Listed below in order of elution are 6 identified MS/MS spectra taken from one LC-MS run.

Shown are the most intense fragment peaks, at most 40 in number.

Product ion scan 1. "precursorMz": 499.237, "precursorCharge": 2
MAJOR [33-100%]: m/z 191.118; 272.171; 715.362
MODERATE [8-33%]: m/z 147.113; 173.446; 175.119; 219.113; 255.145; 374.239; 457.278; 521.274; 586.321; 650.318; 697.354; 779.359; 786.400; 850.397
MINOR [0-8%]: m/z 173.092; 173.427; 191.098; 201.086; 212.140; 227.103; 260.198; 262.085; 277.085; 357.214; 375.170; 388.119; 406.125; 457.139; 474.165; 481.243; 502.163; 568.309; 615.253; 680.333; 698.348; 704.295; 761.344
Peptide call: FAEEM(ox)NLK, probability 0.99
PTMs: oxidation on M5; Intensity explained: 58%; Protein's organism: Clostridioides difficile
Assigned peaks: 191.118 is a2 | 715.362 is y6-CH4SO | 786.400 is y7-CH4SO | 779.359 is y6 | 219.113 is b2 | 850.397 is y7 | 650.318 is y5 | 374.239 is y3 | 521.274 is y4 | 457.278 is y4-CH4SO | 147.113 is y1 | 586.321 is y5-CH4SO | 761.344 is y6-H2O | 388.119 is int(EEM(ox)-H2O) | 260.198 is y2 | 357.214 is y3-NH3 | 375.170 is int(M(ox)NL) | 406.125 is int(EEM(ox))

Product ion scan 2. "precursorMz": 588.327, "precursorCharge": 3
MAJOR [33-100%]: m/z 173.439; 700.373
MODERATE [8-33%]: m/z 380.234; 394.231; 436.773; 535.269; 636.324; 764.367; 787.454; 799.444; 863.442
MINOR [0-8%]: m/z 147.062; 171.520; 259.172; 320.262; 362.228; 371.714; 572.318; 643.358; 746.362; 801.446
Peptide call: M(ox)KKVNVAIVGATGM(ox)VGR, probability 0.90
PTMs: oxidation on M1 and oxidation on M14; Intensity explained: 52%; Protein's organism: Clostridioides difficile
Assigned peaks: 700.373 is y8-CH4SO | 764.367 is y8 | 799.444 is y9-CH4SO | 863.442 is y9 | 787.454 is b7 | 535.269 is y5 | 394.231 is b7^2+ | 636.324 is y6 | 572.318 is y6-CH4SO | 643.358 is b13^2+ | 746.362 is y8-H2O

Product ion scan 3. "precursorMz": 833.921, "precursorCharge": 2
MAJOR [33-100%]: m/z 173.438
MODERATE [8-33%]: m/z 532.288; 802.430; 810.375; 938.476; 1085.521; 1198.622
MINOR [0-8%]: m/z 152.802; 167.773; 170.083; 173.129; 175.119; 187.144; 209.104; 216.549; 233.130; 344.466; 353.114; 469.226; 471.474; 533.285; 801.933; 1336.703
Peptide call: M(ox)LAHLFKYDTAQGR, probability 0.90
PTMs: oxidation on M1; Intensity explained: 36%; Protein's organism: Clostridioides difficile
Assigned peaks: 1085.521 is y9 | 1198.622 is y10 | 532.288 is y5 | 810.375 is y7 | 938.476 is y8 | 469.226 is b4 | 233.130 is a2 | 175.119 is y1

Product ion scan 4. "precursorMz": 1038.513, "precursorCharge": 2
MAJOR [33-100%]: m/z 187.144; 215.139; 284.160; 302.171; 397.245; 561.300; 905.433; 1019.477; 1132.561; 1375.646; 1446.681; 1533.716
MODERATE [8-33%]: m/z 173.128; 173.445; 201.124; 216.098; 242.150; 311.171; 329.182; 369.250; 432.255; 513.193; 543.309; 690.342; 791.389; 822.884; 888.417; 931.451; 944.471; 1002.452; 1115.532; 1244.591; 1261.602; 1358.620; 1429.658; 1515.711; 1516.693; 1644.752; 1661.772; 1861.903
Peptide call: TLSLQSANEINNTEEREK, probability 0.99
PTMs: none; Intensity explained: 92%; Protein's organism: Clostridioides difficile
Assigned peaks: 1533.716 is y13 | 284.160 is b3-H2O | 187.144 is a2 | 302.171 is b3 | 215.139 is b2 | 1019.477 is y8 | 1375.646 is y11 | 1132.561 is y9 | 905.433 is y7 | 1446.681 is y12 | 561.300 is y4 | 397.245 is b4-H2O | 201.124 is int(LS) | 1661.772 is y14 | 1261.602 is y10 | 173.128 is int(LS-CO) | 329.182 is int(SLQ) | 432.255 is y3 | 1516.693 is y13-NH3 | 1002.452 is y8-NH3 | 791.389 is y6 | 690.342 is y5 | 822.884 is y14-NH3^2+ | 1358.620 is y11-NH3 | 242.150 is int(LQ) | 931.451 is y16^2+ | 216.098 is int(QS) | 1115.532 is y9-NH3 | 1861.903 is y16 | 1429.658 is y12-NH3 | 311.171 is int(SLQ-H2O) | 944.471 is b9 | 543.309 is b5

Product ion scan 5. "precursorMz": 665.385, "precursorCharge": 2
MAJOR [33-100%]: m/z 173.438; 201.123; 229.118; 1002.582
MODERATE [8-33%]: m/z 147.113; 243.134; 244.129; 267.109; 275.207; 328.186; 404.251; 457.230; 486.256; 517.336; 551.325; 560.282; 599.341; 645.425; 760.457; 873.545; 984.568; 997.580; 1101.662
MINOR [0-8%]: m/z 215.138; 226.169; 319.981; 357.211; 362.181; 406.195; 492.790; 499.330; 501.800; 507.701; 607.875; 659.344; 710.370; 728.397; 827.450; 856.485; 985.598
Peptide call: DLVEIDKIEKK, probability 0.99
PTMs: none; Intensity explained: 75%; Protein's organism: Clostridioides difficile
Assigned peaks: 201.123 is a2 | 229.118 is b2 | 1002.582 is y8 | 328.186 is b3 | 147.113 is y1 | 873.545 is y7 | 1101.662 is y9 | 551.325 is y9^2+ | 457.230 is b4 | 760.457 is y6 | 275.207 is y2 | 984.568 is y8-H2O | 517.336 is y4 | 645.425 is y5 | 244.129 is int(DK) | 243.134 is int(EI) | 404.251 is y3 | 486.256 is int(EIDK) | 357.211 is int(IDK) | 501.800 is y8^2+ | 607.875 is y10^2+ | 499.330 is y4-H2O | 215.138 is int(EI-CO) | 492.790 is y8-H2O^2+

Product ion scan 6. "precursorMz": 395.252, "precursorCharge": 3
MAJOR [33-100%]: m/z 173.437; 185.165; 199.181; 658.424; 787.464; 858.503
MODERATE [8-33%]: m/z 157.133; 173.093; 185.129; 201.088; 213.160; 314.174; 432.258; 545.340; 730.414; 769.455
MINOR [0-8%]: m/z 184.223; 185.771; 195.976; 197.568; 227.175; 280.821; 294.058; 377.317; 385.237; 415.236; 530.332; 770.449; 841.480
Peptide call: VLIAELIREK, probability 0.99
PTMs: none; Intensity explained: 67%; Protein's organism: Clostridioides difficile
Assigned peaks: 858.503 is y7 | 185.165 is a2 | 787.464 is y6 | 658.424 is y5 | 199.181 is int(LI-CO) | 545.340 is y4 | 157.133 is int(IA-CO) | 185.129 is int(IA) | 173.093 is int(AE-CO) | 213.160 is b2 | 432.258 is y3 | 201.088 is int(AE) | 769.455 is y6-H2O | 227.175 is int(LI) | 841.480 is y7-NH3

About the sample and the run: Sample species: Clostridioides difficile 630. Conditions of this sample: strain: 630; material: cell lysate; extract: RNA-bait pull-down eluate (streptavidin beads). Proteolysis: trypsin. Acquisition details: instrument Orbitrap Fusion, fragmentation HCD.